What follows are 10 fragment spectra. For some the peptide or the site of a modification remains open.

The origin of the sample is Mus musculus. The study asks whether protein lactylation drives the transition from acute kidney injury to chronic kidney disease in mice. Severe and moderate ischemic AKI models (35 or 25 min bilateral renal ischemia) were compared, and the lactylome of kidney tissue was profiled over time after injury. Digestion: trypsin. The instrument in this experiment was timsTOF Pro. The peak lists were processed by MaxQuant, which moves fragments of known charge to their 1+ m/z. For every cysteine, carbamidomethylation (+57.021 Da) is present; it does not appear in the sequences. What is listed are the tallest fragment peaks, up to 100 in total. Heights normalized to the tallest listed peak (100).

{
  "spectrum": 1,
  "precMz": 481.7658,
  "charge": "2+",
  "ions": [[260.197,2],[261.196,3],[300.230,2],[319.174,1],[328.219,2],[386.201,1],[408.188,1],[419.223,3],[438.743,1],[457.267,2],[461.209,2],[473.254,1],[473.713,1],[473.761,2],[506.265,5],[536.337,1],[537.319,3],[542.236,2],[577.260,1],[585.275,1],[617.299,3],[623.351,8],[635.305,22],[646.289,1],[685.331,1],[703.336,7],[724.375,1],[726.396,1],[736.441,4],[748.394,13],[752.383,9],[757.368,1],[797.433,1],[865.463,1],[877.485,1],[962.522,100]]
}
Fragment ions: 260.197 [y2] | 506.265 [y4] | 635.305 [y5] | 748.394 [y6] | 457.267 [b3] | 703.336 [b5] | 617.299 [y5-H2O] | 685.331 [b5-H2O] | 300.230 [a2] | 473.254 [precursor-NH3(2+)] | 962.522 [precursor] | 473.761 [precursor-NH3(2+) iso1]
Peptide: K[hydroxyisobutyryl]LEMDLK, 90%
Calculated monoisotopic mass: 961.5154 Da

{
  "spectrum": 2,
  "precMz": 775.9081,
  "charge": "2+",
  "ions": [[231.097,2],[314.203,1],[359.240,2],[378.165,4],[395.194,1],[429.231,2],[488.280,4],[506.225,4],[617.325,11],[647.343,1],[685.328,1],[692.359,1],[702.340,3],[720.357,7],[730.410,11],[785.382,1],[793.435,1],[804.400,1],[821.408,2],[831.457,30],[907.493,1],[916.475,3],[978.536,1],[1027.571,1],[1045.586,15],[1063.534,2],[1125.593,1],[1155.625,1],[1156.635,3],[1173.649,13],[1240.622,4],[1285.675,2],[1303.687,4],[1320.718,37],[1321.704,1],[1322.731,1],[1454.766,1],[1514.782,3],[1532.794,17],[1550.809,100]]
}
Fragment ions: 359.240 [y3] | 488.280 [y4] | 617.325 [y5] | 730.410 [y6] | 831.457 [y7] | 1045.586 [y8] | 1173.649 [y9] | 1320.718 [y10] | 231.097 [b2] | 378.165 [b3] | 506.225 [b4] | 720.357 [b5] | 821.408 [b6] | 1063.534 [b8] | 1027.571 [y8-H2O] | 1303.687 [y10-NH3] | 702.340 [b5-H2O] | 916.475 [b7-H2O] | 692.359 [a5] | 1550.809 [precursor]
Peptide: TEFQK[hydroxyisobutyryl]TLEEAIR, 90%
Calculated monoisotopic mass: 1549.7988 Da

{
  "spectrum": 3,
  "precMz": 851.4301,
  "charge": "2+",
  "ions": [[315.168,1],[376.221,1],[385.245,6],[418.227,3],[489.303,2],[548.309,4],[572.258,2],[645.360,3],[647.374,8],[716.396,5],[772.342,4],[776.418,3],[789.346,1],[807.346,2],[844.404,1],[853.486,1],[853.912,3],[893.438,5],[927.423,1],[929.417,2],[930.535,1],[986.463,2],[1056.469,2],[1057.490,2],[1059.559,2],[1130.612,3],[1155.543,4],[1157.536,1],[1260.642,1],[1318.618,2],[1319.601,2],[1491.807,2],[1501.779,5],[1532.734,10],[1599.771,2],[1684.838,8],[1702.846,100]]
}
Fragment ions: 418.227 [y4] | 645.360 [y6] | 716.396 [y7] | 930.535 [y8] | 1059.559 [y9] | 1130.612 [y10] | 1501.779 [y13] | 572.258 [b5] | 772.342 [b7] | 986.463 [b8] | 1057.490 [b9]
Peptide: EALEEAEK[hydroxyisobutyryl]AQVAAEK, 90%
Calculated monoisotopic mass: 1700.8469 Da

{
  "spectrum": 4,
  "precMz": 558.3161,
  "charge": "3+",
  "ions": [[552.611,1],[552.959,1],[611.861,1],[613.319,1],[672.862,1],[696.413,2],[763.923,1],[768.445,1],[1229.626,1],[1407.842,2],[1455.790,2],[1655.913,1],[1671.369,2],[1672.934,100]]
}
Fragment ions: 696.413 [y6] | 611.861 [y10(2+)] | 768.445 [y13(2+)] | 1229.626 [b10] | 1455.790 [b12] | 763.923 [b13(2+)] | 1672.934 [precursor]
Peptide: HEAIVK[hydroxyisobutyryl]NVHDLLAK, 35%; something unlisted, 65%

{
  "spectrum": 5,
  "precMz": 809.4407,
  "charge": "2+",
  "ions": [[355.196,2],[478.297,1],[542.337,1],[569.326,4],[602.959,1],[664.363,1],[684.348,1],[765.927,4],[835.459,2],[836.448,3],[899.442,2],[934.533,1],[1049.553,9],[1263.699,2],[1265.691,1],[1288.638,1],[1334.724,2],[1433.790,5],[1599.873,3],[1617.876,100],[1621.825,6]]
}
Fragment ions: 478.297 [y4] | 835.459 [y7] | 934.533 [y8] | 1049.553 [y9] | 1263.699 [y10] | 1334.724 [y11] | 1433.790 [y12] | 765.927 [y13(2+)] | 355.196 [b4] | 569.326 [b5] | 684.348 [b6] | 1617.876 [precursor]
Peptide: SPVAK[hydroxyisobutyryl]DVDLEFLAK, 90%
Calculated monoisotopic mass: 1616.8661 Da

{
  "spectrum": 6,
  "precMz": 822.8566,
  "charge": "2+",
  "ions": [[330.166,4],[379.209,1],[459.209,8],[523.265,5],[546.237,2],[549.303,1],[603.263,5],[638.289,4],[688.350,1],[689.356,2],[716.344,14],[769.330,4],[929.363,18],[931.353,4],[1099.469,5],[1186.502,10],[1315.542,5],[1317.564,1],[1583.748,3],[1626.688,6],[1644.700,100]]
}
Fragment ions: 379.209 [y3] | 523.265 [y5] | 638.289 [y6] | 769.330 [y7] | 929.363 [y8] | 1099.469 [y10] | 1186.502 [y11] | 1315.542 [y12] | 330.166 [b2] | 459.209 [b3] | 546.237 [b4] | 603.263 [b5] | 716.344 [b6] | 688.350 [a6] | 1644.700 [precursor]
Peptide: DK[hydroxyisobutyryl]ESGICMDSGGFR, 90%
Calculated monoisotopic mass: 1643.6920 Da

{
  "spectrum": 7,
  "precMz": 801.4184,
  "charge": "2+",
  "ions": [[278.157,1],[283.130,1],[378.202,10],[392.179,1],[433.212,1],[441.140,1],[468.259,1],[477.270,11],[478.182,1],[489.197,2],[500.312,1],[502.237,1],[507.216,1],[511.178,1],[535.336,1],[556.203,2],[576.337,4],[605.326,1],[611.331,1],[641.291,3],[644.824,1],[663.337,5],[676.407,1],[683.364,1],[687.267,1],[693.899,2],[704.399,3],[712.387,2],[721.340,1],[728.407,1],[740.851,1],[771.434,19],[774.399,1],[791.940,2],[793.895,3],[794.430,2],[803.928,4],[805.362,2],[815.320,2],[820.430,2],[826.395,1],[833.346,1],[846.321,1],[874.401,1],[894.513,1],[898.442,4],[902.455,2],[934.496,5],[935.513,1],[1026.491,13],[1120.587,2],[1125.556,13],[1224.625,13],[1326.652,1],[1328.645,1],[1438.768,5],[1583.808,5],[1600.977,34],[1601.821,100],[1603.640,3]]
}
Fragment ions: 278.157 [y2] | 898.442 [y7] | 1026.491 [y8] | 1125.556 [y9] | 1224.625 [y10] | 1438.768 [y11] | 378.202 [b2] | 477.270 [b3] | 576.337 [b4] | 704.399 [b5] | 902.455 [b7-H2O] | 676.407 [a5] | 1601.821 [precursor]
Peptide: YK[hydroxyisobutyryl]VVQDTYQIMK, 90%
Calculated monoisotopic mass: 1600.8171 Da

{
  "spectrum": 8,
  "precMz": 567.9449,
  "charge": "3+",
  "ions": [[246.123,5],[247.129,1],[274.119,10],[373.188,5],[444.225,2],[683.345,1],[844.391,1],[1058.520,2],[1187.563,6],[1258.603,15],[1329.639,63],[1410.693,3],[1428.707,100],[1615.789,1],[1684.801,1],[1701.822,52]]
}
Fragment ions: 844.391 [y6] | 1058.520 [y7] | 1187.563 [y8] | 1258.603 [y9] | 1329.639 [y10] | 1428.707 [y11] | 274.119 [b2] | 373.188 [b3] | 444.225 [b4] | 1410.693 [y11-H2O] | 246.123 [a2] | 1701.822 [precursor]
Peptide: SWVAAEK[hydroxyisobutyryl]MYHTHR, 90%
Calculated monoisotopic mass: 1700.8093 Da

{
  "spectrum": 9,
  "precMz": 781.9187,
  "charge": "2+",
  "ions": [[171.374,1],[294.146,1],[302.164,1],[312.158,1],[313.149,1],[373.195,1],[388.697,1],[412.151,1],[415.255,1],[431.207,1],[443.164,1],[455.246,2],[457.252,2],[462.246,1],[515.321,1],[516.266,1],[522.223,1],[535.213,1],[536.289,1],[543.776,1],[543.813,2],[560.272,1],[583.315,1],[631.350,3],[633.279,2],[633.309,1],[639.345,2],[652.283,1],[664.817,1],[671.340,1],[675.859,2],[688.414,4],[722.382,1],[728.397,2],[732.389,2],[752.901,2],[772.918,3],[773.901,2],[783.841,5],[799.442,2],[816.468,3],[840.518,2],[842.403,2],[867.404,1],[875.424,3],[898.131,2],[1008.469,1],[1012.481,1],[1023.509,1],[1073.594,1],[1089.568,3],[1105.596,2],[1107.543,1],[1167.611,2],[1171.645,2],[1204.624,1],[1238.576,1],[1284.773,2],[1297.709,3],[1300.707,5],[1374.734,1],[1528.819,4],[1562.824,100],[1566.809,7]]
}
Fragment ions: 688.414 [y4] | 816.468 [y5] | 1300.707 [y9] | 732.389 [y10(2+)] | 875.424 [b7] | 1089.568 [b8] | 457.252 [y3-NH3] | 799.442 [y5-NH3] | 772.918 [precursor-H2O(2+)]
Peptide: VYQDQLQK[hydroxyisobutyryl]WIR, 40%; something unlisted, 60%

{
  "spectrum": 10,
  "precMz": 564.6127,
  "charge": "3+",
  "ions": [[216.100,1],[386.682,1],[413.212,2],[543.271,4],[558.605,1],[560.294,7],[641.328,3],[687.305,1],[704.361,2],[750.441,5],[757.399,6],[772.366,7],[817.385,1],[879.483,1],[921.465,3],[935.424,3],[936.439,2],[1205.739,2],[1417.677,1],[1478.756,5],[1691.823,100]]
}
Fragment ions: 413.212 [y3] | 641.328 [y5] | 772.366 [y6] | 386.682 [y6(2+)] | 935.424 [y7] | 543.271 [b4] | 757.399 [b5] | 558.605 [precursor-H2O(3+)] | 1691.823 [precursor]
Peptide: REWAK[hydroxyisobutyryl]YMEVHEK, 40%; something unlisted, 60%